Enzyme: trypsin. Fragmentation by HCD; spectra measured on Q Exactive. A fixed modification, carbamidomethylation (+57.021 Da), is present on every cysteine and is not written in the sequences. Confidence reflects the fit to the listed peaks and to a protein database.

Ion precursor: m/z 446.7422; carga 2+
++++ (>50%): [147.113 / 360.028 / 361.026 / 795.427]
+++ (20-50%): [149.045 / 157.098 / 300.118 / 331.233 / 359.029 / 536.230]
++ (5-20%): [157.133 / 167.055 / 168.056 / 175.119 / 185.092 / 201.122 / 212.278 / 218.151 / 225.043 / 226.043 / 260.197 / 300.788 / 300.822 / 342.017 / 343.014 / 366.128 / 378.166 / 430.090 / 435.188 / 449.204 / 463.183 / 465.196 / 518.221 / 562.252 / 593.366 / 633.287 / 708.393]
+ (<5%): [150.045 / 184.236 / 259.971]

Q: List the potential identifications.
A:
- PSDYVAIK	99%

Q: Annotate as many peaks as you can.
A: y1 147.113; a2 157.098; b2 185.092; y2 260.197; b3 300.118; y3 331.233; int(SDY) 366.128; int(DYV) 378.166; a4 435.188; int(DYVA) 449.204; b4 463.183; int(SDYV) 465.196; b5 562.252; y5 593.366; b6 633.287; y6 708.393; y7 795.427

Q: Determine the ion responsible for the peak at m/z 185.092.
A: The peak at m/z 185.092 is the ion b2, which here means the first 2 residues (PS), charge 1+.

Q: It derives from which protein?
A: Carbamoyl-phosphate synthase [ammonia], mitochondrial (Cps1, P07756), residues 1302 to 1309.

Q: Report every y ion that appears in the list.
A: y1, y2, y3, y5, y6 and y7.

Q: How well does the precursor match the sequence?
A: Calc. m/z 446.7424, error -0.4 ppm.